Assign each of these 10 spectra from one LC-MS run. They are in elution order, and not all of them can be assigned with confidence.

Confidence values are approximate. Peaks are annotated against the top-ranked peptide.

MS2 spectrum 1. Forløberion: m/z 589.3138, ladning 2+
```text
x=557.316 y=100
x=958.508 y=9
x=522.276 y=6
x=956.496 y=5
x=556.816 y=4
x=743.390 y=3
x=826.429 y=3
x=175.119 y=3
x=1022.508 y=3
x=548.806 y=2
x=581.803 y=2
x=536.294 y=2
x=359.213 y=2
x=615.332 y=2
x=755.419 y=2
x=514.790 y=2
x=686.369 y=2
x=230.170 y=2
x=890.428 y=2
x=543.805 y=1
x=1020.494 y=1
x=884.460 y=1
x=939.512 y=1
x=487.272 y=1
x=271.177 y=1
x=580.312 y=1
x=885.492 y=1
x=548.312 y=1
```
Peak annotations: {"y1": 175.119, "b1": 359.213, "b2": 487.272, "b3": 615.332, "b4": 686.369, "b5": 743.390, "b6": 890.428, "y2-NH3": 271.177, "y7-CH4SO": 755.419, "b6-CH4SO": 826.429, "b7-CH4SO": 939.512, "p-CH4SO 2+": 557.316, "p-H2O 2+": 580.312, "intact tag": 230.170}
Leading candidate: (tmt)-EQQAGM(ox)LR
Probability: 90%

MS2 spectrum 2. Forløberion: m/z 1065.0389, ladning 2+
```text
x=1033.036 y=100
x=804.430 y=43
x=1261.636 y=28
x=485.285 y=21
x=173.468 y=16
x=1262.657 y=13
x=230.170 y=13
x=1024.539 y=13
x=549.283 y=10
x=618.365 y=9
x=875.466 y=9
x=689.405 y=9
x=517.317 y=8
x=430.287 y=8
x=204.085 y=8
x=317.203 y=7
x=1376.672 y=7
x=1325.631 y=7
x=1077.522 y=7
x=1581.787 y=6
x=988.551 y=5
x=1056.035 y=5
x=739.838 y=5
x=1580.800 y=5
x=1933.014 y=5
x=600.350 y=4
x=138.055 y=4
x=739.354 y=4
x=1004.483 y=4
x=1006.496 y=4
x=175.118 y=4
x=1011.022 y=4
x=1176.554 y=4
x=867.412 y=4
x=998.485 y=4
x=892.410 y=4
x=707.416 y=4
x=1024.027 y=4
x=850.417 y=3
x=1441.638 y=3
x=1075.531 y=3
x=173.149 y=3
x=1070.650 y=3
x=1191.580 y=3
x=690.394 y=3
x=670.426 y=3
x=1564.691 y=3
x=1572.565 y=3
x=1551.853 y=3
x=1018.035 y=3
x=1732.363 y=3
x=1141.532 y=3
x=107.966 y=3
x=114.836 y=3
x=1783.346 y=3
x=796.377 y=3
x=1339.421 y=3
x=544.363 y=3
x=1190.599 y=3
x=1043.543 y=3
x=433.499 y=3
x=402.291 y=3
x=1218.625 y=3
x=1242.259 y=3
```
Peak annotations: {"y1": 175.118, "y5": 549.283, "y13": 1325.631, "b1": 317.203, "b2": 430.287, "b3": 517.317, "b4": 618.365, "b5": 689.405, "b6": 804.430, "b7": 875.466, "b8": 988.551, "b14": 1580.800, "y5-CH4SO": 485.285, "y11-CH4SO": 1077.522, "y12-CH4SO": 1190.599, "y13-CH4SO": 1261.636, "y14-CH4SO": 1376.672, "b4-H2O": 600.350, "a2": 402.291, "p-CH4SO 2+": 1033.036, "p-H2O 2+": 1056.035, "intact tag": 230.170}
Leading candidate: (tmt)-SLSTAN(deam)AISSTTTDGGLM(ox)R
Probability: 99%

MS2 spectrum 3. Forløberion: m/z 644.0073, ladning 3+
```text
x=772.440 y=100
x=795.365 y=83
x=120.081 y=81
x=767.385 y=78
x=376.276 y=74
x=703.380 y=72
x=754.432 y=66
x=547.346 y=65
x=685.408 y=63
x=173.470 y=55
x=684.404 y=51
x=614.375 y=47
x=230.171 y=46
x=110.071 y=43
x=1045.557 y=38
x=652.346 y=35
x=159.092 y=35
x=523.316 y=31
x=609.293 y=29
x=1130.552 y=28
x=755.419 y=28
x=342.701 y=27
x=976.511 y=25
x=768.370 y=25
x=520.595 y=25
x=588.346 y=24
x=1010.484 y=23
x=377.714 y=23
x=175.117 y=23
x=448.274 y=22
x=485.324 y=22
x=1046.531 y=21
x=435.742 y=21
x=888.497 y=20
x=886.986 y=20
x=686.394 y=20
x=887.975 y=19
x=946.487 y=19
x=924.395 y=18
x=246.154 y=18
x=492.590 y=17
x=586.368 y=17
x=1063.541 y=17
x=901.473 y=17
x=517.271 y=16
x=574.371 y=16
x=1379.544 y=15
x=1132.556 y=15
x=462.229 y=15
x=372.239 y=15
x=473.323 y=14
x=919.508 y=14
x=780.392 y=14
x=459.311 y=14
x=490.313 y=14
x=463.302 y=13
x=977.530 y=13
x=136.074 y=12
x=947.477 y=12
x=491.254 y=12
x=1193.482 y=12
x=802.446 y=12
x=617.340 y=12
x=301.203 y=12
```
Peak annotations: {"y1": 376.276, "y2": 523.316, "y3": 652.346, "y4": 767.385, "y7": 1010.484, "b1": 301.203, "b2": 372.239, "b3": 485.324, "b4": 614.375, "b5": 685.408, "b6": 772.440, "b7": 919.508, "b8": 976.511, "y2-CH4SO": 459.311, "y4-CH4SO": 703.380, "y5-CH4SO": 802.446, "b6-H2O": 754.432, "b9-H2O": 1045.557, "Imm-F": 120.081, "intact tag": 230.171}
Leading candidate: (tmt)-AAIEASFGSVDEM(ox)K(tmt) isolated at M+1
Probability: 99%

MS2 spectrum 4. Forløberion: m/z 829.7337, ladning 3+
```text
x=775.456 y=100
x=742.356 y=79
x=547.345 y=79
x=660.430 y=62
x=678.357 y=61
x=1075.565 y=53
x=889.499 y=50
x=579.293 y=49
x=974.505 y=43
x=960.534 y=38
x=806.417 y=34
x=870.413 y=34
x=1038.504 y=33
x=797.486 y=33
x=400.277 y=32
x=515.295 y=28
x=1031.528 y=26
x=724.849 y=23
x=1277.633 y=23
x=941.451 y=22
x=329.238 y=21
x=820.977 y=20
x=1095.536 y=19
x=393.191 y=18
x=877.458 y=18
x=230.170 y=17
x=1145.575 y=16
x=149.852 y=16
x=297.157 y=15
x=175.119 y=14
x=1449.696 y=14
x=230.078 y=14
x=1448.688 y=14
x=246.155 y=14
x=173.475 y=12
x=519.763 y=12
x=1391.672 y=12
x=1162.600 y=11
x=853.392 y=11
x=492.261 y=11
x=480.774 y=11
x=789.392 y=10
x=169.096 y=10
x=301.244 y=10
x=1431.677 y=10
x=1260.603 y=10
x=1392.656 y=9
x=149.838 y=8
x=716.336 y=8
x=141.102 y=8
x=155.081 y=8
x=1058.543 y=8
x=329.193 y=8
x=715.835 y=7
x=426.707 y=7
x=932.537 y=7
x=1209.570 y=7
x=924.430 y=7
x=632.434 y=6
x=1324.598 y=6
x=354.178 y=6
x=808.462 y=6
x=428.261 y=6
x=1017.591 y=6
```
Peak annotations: {"y1": 175.119, "y2": 246.155, "y3": 393.191, "y4": 492.261, "y5": 579.293, "y6": 742.356, "y7": 870.413, "y8": 941.451, "y9": 1038.504, "y10": 1095.536, "y11": 1209.570, "y12": 1324.598, "b1": 329.238, "b2": 400.277, "b3": 547.345, "b4": 660.430, "b5": 775.456, "b6": 889.499, "b7": 960.534, "b8": 1075.565, "b9": 1162.600, "b10": 1277.633, "b11": 1391.672, "b12": 1448.688, "y3-CH4SO": 329.193, "y4-CH4SO": 428.261, "y5-CH4SO": 515.295, "y6-CH4SO": 678.357, "y7-CH4SO": 806.417, "y7-NH3": 853.392, "y7-H2O 2+": 426.707, "y8-CH4SO": 877.458, "y8-NH3": 924.430, "y9-CH4SO": 974.505, "y10-CH4SO": 1031.528, "b8-NH3": 1058.543, "b9-NH3": 1145.575, "b10-NH3": 1260.603, "a1": 301.244, "a4": 632.434, "a7": 932.537, "int(PA-CO)": 141.102, "int(GP)": 155.081, "int(PA)": 169.096, "int(DN)": 230.078, "int(PAQ)": 297.157, "int(GPAQ)": 354.178, "intact tag": 230.170, "b12 iso1": 1449.696}
Leading candidate: (tmt)-VAFLDNADSDNGPAQYSVM(ox)AR isolated at M+1
Probability: 99%

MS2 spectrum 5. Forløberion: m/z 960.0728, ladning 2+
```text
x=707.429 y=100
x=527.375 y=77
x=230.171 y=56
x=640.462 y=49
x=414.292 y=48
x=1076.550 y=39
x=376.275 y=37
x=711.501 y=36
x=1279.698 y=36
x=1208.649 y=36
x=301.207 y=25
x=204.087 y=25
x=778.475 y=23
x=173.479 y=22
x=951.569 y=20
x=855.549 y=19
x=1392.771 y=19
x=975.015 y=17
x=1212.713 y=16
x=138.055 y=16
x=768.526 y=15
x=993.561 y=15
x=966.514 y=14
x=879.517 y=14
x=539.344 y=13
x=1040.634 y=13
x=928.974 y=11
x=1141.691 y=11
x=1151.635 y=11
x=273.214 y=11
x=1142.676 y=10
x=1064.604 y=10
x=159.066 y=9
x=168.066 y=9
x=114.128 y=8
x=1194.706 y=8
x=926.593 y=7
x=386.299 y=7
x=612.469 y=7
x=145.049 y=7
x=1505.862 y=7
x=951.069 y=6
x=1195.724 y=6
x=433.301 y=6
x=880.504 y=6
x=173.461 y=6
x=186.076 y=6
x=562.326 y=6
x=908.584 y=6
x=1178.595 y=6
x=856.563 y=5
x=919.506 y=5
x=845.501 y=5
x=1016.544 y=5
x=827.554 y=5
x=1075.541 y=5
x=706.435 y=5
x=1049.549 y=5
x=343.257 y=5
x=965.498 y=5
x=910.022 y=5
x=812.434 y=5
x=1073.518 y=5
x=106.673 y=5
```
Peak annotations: {"y1": 376.275, "y2": 539.344, "y4": 707.429, "y5": 778.475, "y6": 879.517, "y7": 993.561, "y8": 1064.604, "y9": 1151.635, "y10": 1208.649, "y11": 1279.698, "y12": 1392.771, "y13": 1505.862, "b1": 301.207, "b2": 414.292, "b3": 527.375, "b4": 640.462, "b5": 711.501, "b6": 768.526, "b7": 855.549, "b8": 926.593, "b9": 1040.634, "b10": 1141.691, "b11": 1212.713, "b8-H2O": 908.584, "b11-H2O": 1194.706, "a1": 273.214, "a2": 386.299, "a4": 612.469, "a7": 827.554, "p-H2O 2+": 951.069, "p-NH3 2+": 951.569, "intact tag": 230.171}
Leading candidate: (tmt)-ALLLAGSANTAPAYK(tmt)
Probability: 99%

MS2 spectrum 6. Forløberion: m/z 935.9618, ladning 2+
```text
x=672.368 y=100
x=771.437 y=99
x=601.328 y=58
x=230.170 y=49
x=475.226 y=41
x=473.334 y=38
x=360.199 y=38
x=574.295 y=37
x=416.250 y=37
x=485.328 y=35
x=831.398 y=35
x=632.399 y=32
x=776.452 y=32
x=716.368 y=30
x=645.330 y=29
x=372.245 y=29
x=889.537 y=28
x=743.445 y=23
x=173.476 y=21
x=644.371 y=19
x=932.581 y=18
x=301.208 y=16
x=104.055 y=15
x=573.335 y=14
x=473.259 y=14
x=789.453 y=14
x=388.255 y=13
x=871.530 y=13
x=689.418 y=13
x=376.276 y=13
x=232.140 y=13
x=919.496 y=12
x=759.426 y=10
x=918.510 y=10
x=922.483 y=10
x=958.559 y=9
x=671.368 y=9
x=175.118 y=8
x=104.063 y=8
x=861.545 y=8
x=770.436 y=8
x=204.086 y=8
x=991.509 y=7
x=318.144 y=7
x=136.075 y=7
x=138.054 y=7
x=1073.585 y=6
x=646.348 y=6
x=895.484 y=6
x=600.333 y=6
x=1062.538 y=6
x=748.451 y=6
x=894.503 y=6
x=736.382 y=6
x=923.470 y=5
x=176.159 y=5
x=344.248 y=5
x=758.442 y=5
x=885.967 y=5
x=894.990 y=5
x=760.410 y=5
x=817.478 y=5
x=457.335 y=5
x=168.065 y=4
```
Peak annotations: {"y1": 175.118, "y2": 232.140, "y4": 360.199, "y5": 475.226, "y6": 574.295, "y7": 645.330, "y8": 716.368, "y9": 831.398, "b1": 301.208, "b2": 372.245, "b3": 485.328, "b4": 632.399, "b5": 689.418, "b6": 776.452, "b7": 889.537, "b6-H2O": 758.442, "b7-H2O": 871.530, "a2": 344.248, "a3": 457.335, "a6": 748.451, "a7": 861.545, "intact tag": 230.170}
Leading candidate: (tmt)-AALFGSIC(triox)DAAVDGAGR
Probability: 90%

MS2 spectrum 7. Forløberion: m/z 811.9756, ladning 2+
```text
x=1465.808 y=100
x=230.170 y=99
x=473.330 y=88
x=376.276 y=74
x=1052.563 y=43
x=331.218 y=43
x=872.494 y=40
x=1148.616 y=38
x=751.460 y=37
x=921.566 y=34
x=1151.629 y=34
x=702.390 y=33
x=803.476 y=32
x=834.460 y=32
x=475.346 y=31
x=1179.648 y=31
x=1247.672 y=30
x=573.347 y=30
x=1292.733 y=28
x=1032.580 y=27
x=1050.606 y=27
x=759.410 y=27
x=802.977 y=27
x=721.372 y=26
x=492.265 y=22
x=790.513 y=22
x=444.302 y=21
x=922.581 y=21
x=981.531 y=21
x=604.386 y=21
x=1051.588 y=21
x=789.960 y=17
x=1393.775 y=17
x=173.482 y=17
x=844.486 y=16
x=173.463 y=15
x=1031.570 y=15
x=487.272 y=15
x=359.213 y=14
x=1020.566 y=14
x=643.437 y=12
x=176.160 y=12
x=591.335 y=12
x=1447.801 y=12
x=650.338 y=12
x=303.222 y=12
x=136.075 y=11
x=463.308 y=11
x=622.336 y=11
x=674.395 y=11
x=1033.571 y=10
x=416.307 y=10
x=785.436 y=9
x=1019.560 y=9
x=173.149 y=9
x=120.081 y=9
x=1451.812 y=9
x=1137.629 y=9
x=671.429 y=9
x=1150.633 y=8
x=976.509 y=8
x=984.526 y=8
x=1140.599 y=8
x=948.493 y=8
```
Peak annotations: {"y1": 376.276, "y2": 475.346, "y3": 604.386, "y4": 751.460, "y6": 921.566, "y7": 1050.606, "y8": 1179.648, "y9": 1292.733, "b1": 331.218, "b2": 444.302, "b3": 573.347, "b4": 702.390, "b5": 759.410, "b6": 872.494, "b7": 1019.560, "b8": 1148.616, "b9": 1247.672, "y7-H2O": 1032.580, "y7-NH3": 1033.571, "a1": 303.222, "a2": 416.307, "a4": 674.395, "p-H2O 2+": 802.977, "Imm-F": 120.081, "intact tag": 230.170, "p-H2O 2+ iso1": 803.476}
Leading candidate: (tmt)-TIEEGIFEVK(tmt)
Probability: 99%

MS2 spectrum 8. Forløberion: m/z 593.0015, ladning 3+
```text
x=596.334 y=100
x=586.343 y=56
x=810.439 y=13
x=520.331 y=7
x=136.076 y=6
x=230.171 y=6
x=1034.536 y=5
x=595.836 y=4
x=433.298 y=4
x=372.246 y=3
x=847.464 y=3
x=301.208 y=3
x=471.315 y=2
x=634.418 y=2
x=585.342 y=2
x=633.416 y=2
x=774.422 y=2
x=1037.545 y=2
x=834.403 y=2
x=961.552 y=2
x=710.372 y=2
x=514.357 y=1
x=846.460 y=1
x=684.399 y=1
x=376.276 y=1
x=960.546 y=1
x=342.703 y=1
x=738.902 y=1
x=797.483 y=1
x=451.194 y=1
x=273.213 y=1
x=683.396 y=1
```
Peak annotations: none made
Leading candidate: unknown

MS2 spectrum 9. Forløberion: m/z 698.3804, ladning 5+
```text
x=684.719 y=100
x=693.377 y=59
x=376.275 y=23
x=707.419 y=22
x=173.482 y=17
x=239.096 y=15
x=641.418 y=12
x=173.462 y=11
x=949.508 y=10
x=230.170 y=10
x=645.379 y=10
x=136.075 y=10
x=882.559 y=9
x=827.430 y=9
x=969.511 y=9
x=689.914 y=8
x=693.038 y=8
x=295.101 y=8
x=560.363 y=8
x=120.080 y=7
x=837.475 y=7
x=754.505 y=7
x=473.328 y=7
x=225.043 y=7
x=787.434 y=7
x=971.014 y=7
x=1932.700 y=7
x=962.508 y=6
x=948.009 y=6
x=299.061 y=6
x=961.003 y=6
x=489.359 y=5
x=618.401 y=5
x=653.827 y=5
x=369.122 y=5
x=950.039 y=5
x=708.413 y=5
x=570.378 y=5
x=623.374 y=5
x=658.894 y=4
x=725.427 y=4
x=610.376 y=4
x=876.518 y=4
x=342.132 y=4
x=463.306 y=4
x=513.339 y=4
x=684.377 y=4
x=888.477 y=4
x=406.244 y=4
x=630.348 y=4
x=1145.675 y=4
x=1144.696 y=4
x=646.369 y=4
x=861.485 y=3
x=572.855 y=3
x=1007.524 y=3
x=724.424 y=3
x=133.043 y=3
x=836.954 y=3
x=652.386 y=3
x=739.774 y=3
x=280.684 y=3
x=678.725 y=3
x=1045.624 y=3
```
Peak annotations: {"y1": 376.275, "y4": 645.379, "y7 2+": 623.374, "y8 2+": 658.894, "y9 2+": 707.419, "y10 2+": 787.434, "y11 2+": 836.954, "y14 2+": 1007.524, "y21 3+": 949.508, "b3": 570.378, "b4": 641.418, "b5": 754.505, "b6": 882.559, "b7": 1045.624, "b8": 1144.696, "int(PDE)": 342.132, "Imm-C(cam)": 133.043, "Imm-Y": 136.075, "intact tag": 230.170}
Leading candidate: (tmt)-VLQAIQYVQSNPDEVC(cam)PAGWK(tmt)PGDK(tmt) isolated at M+1
Probability: 98%

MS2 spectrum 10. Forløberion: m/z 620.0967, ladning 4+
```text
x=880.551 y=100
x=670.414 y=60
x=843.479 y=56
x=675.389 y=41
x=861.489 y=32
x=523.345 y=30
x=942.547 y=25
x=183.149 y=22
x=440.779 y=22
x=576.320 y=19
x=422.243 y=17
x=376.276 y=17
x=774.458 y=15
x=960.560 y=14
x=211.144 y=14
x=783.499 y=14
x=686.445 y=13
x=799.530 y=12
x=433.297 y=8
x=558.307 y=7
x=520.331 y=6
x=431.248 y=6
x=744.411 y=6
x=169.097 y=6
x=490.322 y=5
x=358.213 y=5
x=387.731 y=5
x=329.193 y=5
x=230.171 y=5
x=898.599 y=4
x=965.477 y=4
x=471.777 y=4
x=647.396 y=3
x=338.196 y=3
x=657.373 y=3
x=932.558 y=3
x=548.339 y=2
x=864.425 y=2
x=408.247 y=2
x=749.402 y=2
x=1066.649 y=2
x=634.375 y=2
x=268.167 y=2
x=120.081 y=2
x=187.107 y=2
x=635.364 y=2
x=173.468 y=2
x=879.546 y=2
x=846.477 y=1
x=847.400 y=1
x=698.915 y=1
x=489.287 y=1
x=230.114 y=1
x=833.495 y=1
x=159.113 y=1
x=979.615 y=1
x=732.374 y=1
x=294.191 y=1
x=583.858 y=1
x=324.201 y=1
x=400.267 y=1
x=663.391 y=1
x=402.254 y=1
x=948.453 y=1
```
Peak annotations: {"y1": 376.276, "y2": 433.297, "y3": 520.331, "y4": 635.364, "y5": 749.402, "y6": 864.425, "y7": 965.477, "b2": 490.322, "b4": 686.445, "b5": 799.530, "b6": 898.599, "y5-NH3": 732.374, "y6-NH3": 847.400, "y7-NH3": 948.453, "Imm-F": 120.081, "intact tag": 230.171}
Leading candidate: (tmt)-FLPVIVNTATGAVTDNN(deam)SGK(tmt)
Probability: 45%
Alternatives: (tmt)-FLPVIVNTATGAVTDN(deam)NSGK(tmt) (confidence 45%)
Too few site-determining ions to place the modification firmly.

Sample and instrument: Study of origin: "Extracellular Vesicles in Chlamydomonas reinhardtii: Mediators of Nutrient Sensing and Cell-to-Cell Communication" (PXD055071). Organism(s): Chlamydomonas reinhardtii. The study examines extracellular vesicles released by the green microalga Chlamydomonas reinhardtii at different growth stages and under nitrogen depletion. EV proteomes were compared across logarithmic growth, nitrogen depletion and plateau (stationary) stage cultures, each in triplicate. Recorded for this sample: material: extracellular vesicles from culture medium. The peptides come from proteins digested with trypsin. Measured on Orbitrap Fusion (HCD).